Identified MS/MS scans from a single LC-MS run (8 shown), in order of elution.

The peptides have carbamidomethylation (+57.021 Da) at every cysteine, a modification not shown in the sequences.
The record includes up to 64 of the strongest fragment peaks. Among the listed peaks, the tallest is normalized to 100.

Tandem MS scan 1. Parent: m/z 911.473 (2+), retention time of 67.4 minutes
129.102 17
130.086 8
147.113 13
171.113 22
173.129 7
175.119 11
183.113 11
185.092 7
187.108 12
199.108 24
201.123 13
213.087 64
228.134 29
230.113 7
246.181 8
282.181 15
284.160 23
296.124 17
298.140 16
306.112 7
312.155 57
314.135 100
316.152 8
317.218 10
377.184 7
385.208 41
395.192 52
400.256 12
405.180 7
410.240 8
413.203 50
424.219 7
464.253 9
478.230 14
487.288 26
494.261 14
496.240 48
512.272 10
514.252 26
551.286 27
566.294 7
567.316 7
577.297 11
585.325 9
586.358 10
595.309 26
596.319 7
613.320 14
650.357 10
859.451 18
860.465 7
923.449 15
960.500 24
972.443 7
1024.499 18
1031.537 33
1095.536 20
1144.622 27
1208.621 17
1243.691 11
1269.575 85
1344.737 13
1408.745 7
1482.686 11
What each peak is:
| m/z | ion |
|---|---|
| 129.102 | y1-H2O |
| 130.086 | y1-NH3 |
| 147.113 | y1 |
| 171.113 | a2 |
| 173.129 | VT-CO internal |
| 183.113 | VT-H2O internal |
| 185.092 | PD-CO internal |
| 187.108 | VS internal |
| 199.108 | b2 |
| 201.123 | VT internal |
| 213.087 | PD internal |
| 230.113 | ATG internal |
| 246.181 | y2 |
| 296.124 | b3-H2O |
| 298.140 | DVT-H2O internal |
| 306.112 | SM[+15.9949]A internal |
| 312.155 | PDV internal |
| 314.135 | b3 |
| 316.152 | DVT internal |
| 317.218 | y3 |
| 385.208 | a4 |
| 395.192 | b4-H2O |
| 400.256 | y4-CH4SO |
| 405.180 | VSM[+15.9949]A internal |
| 413.203 | b4 |
| 464.253 | y4 |
| 487.288 | y5-CH4SO |
| 496.240 | b5-H2O |
| 512.272 | PDVTV internal |
| 514.252 | b5 |
| 551.286 | y5 |
| 585.325 | a6 |
| 586.358 | y6-CH4SO |
| 595.309 | b6-H2O |
| 613.320 | b6 |
| 650.357 | y6 |
| 859.451 | y9-CH4SO |
| 923.449 | y9 |
| 960.500 | y10-CH4SO |
| 1024.499 | y10 |
| 1031.537 | y11-CH4SO |
| 1095.536 | y11 |
| 1144.622 | y12-CH4SO |
| 1208.621 | y12 |
| 1243.691 | y13-CH4SO |
| 1344.737 | y14-CH4SO |
| 1408.745 | y14 |
ID: TPDVTVLATGSEVSM[+15.9949]AVK at M+1
Estimated probability: 0.99
Intensity explained: 79%
Protein: Transketolase (tkt, Q73N48)
Neutral mass: 1820.931 Da (M+1 peak)

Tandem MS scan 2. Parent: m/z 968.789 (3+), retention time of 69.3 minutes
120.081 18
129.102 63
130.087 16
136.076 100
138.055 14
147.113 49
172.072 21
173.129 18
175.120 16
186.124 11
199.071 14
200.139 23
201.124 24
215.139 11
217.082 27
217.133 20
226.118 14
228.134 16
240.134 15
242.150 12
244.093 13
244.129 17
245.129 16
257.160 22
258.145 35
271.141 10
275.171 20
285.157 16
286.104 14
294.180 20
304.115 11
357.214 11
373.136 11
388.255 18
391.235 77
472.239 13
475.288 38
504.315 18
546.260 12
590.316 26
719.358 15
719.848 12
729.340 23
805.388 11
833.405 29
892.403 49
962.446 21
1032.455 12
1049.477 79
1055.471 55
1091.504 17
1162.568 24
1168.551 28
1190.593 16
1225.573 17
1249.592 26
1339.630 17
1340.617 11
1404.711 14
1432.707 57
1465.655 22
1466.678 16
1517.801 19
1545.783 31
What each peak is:
| m/z | ion |
|---|---|
| 129.102 | y1-H2O |
| 130.087 | y1-NH3 |
| 136.076 | Imm-Y |
| 147.113 | y1 |
| 172.072 | GN internal |
| 173.129 | SL-CO internal |
| 199.071 | SE-H2O internal |
| 201.124 | SL internal |
| 217.082 | SE internal |
| 226.118 | b2-H2O |
| 242.150 | LQ internal |
| 244.093 | EN internal |
| 244.129 | b2 |
| 257.160 | y2-H2O |
| 258.145 | y2-NH3 |
| 271.141 | GNV internal |
| 275.171 | y2 |
| 285.157 | IGN internal |
| 286.104 | SES-H2O internal |
| 304.115 | SES internal |
| 357.214 | b3 |
| 373.136 | DEQ internal |
| 388.255 | y3 |
| 472.239 | b4 |
| 475.288 | y4 |
| 590.316 | y5 |
| 719.358 | y6 |
| 719.848 | b12^2+ |
| 729.340 | b6 |
| 833.405 | y7 |
| 892.403 | b7 |
| 962.446 | y8 |
| 1032.455 | y9-NH3 |
| 1049.477 | y9 |
| 1055.471 | b8 |
| 1162.568 | y10 |
| 1168.551 | b9 |
| 1225.573 | b10 |
| 1249.592 | y11 |
| 1339.630 | b11 |
| 1465.655 | y13 |
ID: KDIDEQYYIGNVSESLSENEDSLQK at M+1
Estimated probability: 0.99
Intensity explained: 69%
Protein: YD repeat protein (TDE_1558, Q73MF0)
Neutral mass: 2903.345 Da (M+1 peak)

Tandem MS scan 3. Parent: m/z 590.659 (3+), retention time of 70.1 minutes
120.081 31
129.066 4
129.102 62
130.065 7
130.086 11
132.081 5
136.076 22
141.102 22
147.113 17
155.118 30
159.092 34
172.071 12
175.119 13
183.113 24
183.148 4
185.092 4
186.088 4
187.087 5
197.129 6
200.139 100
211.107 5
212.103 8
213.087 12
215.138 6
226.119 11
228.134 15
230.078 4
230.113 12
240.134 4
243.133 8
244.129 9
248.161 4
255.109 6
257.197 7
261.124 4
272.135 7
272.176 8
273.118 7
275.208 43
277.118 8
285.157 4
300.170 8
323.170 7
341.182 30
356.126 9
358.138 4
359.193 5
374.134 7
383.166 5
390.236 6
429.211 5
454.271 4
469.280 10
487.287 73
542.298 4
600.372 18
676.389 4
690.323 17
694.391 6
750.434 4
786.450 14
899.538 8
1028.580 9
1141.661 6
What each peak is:
| m/z | ion |
|---|---|
| 129.102 | y1-H2O |
| 130.086 | y1-NH3 |
| 147.113 | y1 |
| 159.092 | Imm-W |
| 172.071 | GN internal |
| 185.092 | PD-CO internal |
| 200.139 | a2 |
| 211.107 | b2-NH3 |
| 212.103 | TQ-H2O internal |
| 213.087 | PD internal |
| 215.138 | LE-CO internal |
| 228.134 | b2 |
| 230.113 | TQ internal |
| 243.133 | LE internal |
| 244.129 | DK internal |
| 255.109 | GNT-H2O internal |
| 257.197 | y2-H2O |
| 272.176 | IW-CO internal |
| 273.118 | GNT internal |
| 275.208 | y2 |
| 285.157 | b3 |
| 300.170 | IW internal |
| 341.182 | PDK internal |
| 390.236 | y3 |
| 429.211 | EIW internal |
| 469.280 | y4-H2O |
| 487.287 | y4 |
| 542.298 | LEIW internal |
| 600.372 | y5 |
| 786.450 | y6 |
| 899.538 | y7 |
| 1028.580 | y8 |
| 1141.661 | y9 |
ID: NIGNTQLEIWLPDKK at M+1
Estimated probability: 0.99
Intensity explained: 67%
Protein: Lipoprotein (TDE_1704, Q73M07)
Neutral mass: 1768.955 Da (M+1 peak)

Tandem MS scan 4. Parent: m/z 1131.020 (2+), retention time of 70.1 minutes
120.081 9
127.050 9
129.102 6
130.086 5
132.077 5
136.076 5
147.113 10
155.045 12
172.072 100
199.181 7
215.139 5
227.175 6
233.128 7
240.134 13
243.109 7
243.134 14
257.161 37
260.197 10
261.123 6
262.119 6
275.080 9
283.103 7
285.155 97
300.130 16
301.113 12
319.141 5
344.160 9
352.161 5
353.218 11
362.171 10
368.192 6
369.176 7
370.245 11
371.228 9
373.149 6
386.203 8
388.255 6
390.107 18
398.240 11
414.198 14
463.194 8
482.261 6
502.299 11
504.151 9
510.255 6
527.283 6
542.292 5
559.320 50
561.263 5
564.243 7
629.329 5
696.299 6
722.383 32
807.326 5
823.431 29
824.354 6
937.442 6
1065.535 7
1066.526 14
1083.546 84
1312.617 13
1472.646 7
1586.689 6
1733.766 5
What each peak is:
| m/z | ion |
|---|---|
| 120.081 | Imm-F |
| 129.102 | y1-H2O |
| 130.086 | y1-NH3 |
| 136.076 | Imm-Y |
| 147.113 | y1 |
| 155.045 | b2-NH3 |
| 172.072 | b2 |
| 199.181 | II-CO internal |
| 215.139 | IE-CO internal |
| 227.175 | II internal |
| 233.128 | PY-CO internal |
| 243.109 | NQ internal |
| 243.134 | IE internal |
| 257.161 | a3 |
| 260.197 | y2 |
| 261.123 | PY internal |
| 262.119 | FN internal |
| 275.080 | NC internal |
| 285.155 | b3 |
| 300.130 | GNQ internal |
| 344.160 | PYT-H2O internal |
| 362.171 | PYT internal |
| 370.245 | y3-H2O |
| 371.228 | y3-NH3 |
| 388.255 | y3 |
| 390.107 | CGGD internal |
| 398.240 | b4 |
| 463.194 | YGNQ internal |
| 502.299 | y4 |
| 510.255 | b5-NH3 |
| 527.283 | b5 |
| 542.292 | y5-NH3 |
| 559.320 | y5 |
| 696.299 | PYTYGN internal |
| 722.383 | y6 |
| 823.431 | y7 |
| 1065.535 | y9-H2O |
| 1066.526 | y9-NH3 |
| 1083.546 | y9 |
| 1312.617 | y12 |
| 1472.646 | y13 |
| 1586.689 | y14 |
| 1733.766 | y15 |
ID: GNIIEFNCGGDPYTYGNQIK at M+1
Estimated probability: 0.99
Intensity explained: 83%
Protein: Internalin-related protein (TDE_2231, Q73KI7)
Neutral mass: 2260.025 Da (M+1 peak)

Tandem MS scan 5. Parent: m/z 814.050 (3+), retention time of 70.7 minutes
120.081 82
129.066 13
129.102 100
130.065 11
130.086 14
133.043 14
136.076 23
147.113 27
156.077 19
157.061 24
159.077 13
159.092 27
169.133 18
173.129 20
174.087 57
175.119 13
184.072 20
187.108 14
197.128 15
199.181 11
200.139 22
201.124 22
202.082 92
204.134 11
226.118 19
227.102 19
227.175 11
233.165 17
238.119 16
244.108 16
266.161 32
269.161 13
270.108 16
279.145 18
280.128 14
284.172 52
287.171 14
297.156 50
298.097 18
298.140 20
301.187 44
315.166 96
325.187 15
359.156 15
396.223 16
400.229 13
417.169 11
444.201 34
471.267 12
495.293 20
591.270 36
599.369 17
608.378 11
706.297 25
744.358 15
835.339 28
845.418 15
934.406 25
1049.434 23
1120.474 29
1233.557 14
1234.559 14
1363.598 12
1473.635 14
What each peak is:
| m/z | ion |
|---|---|
| 120.081 | Imm-F |
| 129.102 | y1-H2O |
| 130.086 | y1-NH3 |
| 133.043 | Imm-C(cam) |
| 147.113 | y1 |
| 159.077 | GT internal |
| 173.129 | SL-CO internal |
| 174.087 | a2 |
| 184.072 | b2-H2O |
| 200.139 | AK internal |
| 201.124 | SL internal |
| 202.082 | b2 |
| 266.161 | y2-H2O |
| 284.172 | y2 |
| 287.171 | a3 |
| 297.156 | b3-H2O |
| 298.097 | CH internal |
| 298.140 | b3-NH3 |
| 315.166 | b3 |
| 359.156 | GTEA internal |
| 444.201 | y3 |
| 591.270 | y4 |
| 706.297 | y5 |
| 744.358 | b14-NH3^2+ |
| 835.339 | y6 |
| 934.406 | y7 |
| 1049.434 | y8 |
| 1120.474 | y9 |
| 1233.557 | y10 |
| 1234.559 | y10 iso1 |
| 1473.635 | y12-NH3 |
ID: NSLFGTEAKQELADVEDFCHK at M+2
Estimated probability: 0.99
Intensity explained: 66%
Protein: phosphoenolpyruvate mutase (TDE_1413, Q73MU4)
Neutral mass: 2439.128 Da (M+2 peak)

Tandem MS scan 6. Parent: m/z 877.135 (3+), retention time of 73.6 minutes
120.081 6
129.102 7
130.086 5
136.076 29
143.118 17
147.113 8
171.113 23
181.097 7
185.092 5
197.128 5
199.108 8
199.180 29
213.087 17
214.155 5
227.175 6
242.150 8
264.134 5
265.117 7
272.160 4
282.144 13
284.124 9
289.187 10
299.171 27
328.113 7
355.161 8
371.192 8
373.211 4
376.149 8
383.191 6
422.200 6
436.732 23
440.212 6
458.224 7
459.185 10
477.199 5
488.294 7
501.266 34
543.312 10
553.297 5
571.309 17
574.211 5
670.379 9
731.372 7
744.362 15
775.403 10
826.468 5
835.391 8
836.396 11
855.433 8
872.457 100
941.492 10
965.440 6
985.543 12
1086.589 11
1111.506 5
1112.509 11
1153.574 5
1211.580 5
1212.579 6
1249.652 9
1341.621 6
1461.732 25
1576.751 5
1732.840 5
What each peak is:
| m/z | ion |
|---|---|
| 129.102 | y1-H2O |
| 130.086 | y1-NH3 |
| 136.076 | Imm-Y |
| 143.118 | GI-CO internal |
| 147.113 | y1 |
| 171.113 | GI internal |
| 181.097 | PT-H2O internal |
| 185.092 | DP-CO internal |
| 199.108 | PT internal |
| 199.180 | a2 |
| 213.087 | DP internal |
| 227.175 | b2 |
| 265.117 | YT internal |
| 272.160 | TGI internal |
| 328.113 | DPD internal |
| 371.192 | VGVD internal |
| 376.149 | PDY internal |
| 436.732 | y8^2+ |
| 458.224 | PTTTG internal |
| 477.199 | PDYT internal |
| 488.294 | y4 |
| 571.309 | PTTTGI internal |
| 731.372 | y13^2+ |
| 775.403 | y7 |
| 855.433 | y8-NH3 |
| 872.457 | y8 |
| 985.543 | y9 |
| 1086.589 | y10 |
| 1249.652 | y11 |
| 1461.732 | y13 |
| 1576.751 | y14 |
| 1732.840 | y16 |
ID: IIPTTTGIVGVDPDYTLPGTEANRK at M+1
Estimated probability: 0.90
Intensity explained: 61%
Protein: Conserved domain protein (TDE_0572, Q73Q71)
Neutral mass: 2628.383 Da (M+1 peak)

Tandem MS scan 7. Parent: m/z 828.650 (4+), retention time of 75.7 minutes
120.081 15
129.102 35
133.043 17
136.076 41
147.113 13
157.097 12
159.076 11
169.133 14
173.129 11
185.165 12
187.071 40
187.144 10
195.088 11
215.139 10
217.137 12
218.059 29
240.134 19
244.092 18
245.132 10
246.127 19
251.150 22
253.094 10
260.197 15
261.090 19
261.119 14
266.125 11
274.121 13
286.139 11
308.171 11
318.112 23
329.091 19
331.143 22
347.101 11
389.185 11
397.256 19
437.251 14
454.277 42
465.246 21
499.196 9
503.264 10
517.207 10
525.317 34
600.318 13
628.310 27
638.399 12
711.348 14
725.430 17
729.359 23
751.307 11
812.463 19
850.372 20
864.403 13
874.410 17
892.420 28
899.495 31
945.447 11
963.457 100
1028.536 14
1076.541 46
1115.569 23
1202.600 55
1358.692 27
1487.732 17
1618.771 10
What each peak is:
| m/z | ion |
|---|---|
| 129.102 | y1-H2O |
| 133.043 | Imm-C(cam) |
| 136.076 | Imm-Y |
| 147.113 | y1 |
| 157.097 | VG internal |
| 159.076 | GE-CO internal |
| 185.165 | a2 |
| 187.071 | GE internal |
| 195.088 | GH internal |
| 217.137 | LM-CO internal |
| 218.059 | GC internal |
| 244.092 | GEG internal |
| 245.132 | LM internal |
| 246.127 | CL-CO internal |
| 251.150 | HL internal |
| 253.094 | DH internal |
| 260.197 | y2 |
| 261.090 | ME internal |
| 266.125 | AGH internal |
| 274.121 | CL internal |
| 286.139 | VGE internal |
| 308.171 | GHL internal |
| 318.112 | MEG internal |
| 329.091 | EGC-H2O internal |
| 331.143 | GCL internal |
| 347.101 | EGC internal |
| 397.256 | y3 |
| 437.251 | y4-NH3 |
| 454.277 | y4 |
| 465.246 | b4 |
| 517.207 | DHYT internal |
| 525.317 | y5 |
| 600.318 | a5 |
| 628.310 | b5 |
| 638.399 | y6 |
| 711.348 | b6-H2O |
| 725.430 | y7 |
| 729.359 | b6 |
| 812.463 | y8 |
| 874.410 | b7-H2O |
| 892.420 | b7 |
| 899.495 | y9 |
| 945.447 | b8-H2O |
| 963.457 | b8 |
| 1028.536 | y10 |
| 1076.541 | b9 |
| 1115.569 | y11 |
| 1202.600 | y12 |
| 1358.692 | y14 |
| 1487.732 | y15 |
| 1618.771 | y16 |
ID: IVDHYTYALVGEGCLMEGVSSESSSLAGHLK at M+2
Estimated probability: 0.99
Intensity explained: 87%
Protein: Transketolase (tkt, Q73N48)
Neutral mass: 3310.571 Da (M+2 peak)

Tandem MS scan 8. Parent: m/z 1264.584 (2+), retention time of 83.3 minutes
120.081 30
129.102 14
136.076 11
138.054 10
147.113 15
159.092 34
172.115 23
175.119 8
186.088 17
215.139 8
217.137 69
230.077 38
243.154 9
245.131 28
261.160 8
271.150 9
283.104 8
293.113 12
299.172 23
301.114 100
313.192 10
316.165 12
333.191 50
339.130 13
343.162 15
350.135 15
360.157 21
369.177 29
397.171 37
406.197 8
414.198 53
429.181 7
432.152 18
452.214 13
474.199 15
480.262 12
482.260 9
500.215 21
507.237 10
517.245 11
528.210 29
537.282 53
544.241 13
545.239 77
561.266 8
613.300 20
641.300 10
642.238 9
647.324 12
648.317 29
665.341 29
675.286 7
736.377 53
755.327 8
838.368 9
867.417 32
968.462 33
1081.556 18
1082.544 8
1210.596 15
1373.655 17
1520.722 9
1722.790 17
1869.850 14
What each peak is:
| m/z | ion |
|---|---|
| 120.081 | Imm-F |
| 129.102 | y1-H2O |
| 136.076 | Imm-Y |
| 147.113 | y1 |
| 159.092 | Imm-W |
| 186.088 | NA internal |
| 215.139 | LT internal |
| 217.137 | a2 |
| 230.077 | DN internal |
| 245.131 | b2 |
| 261.160 | LF internal |
| 293.113 | YE internal |
| 299.172 | NAL internal |
| 301.114 | DNA internal |
| 316.165 | y2-NH3 |
| 333.191 | y2 |
| 343.162 | IDN internal |
| 350.135 | FSD internal |
| 360.157 | b3 |
| 406.197 | YEL internal |
| 414.198 | IDNA internal |
| 474.199 | b4 |
| 480.262 | y3 |
| 517.245 | a5 |
| 528.210 | b5-NH3 |
| 537.282 | y4 |
| 545.239 | b5 |
| 641.300 | b6-NH3 |
| 648.317 | y5-NH3 |
| 665.341 | y5 |
| 736.377 | y6 |
| 867.417 | y7 |
| 968.462 | y8 |
| 1081.556 | y9 |
| 1210.596 | y10 |
| 1373.655 | y11 |
| 1520.722 | y12 |
| 1722.790 | y14 |
| 1869.850 | y15 |
ID: MIDNALFSDFYELTMAQGFWK at M+1
Estimated probability: 0.99
Intensity explained: 76%
Protein: Nicotinate phosphoribosyltransferase (TDE_0174, Q73RB7)
Neutral mass: 2527.153 Da (M+1 peak)

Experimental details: Species: Treponema denticola ATCC 35405. Sample details: strain: ATCC 35405. Cleaved with trypsin. Instrument used: Q Exactive.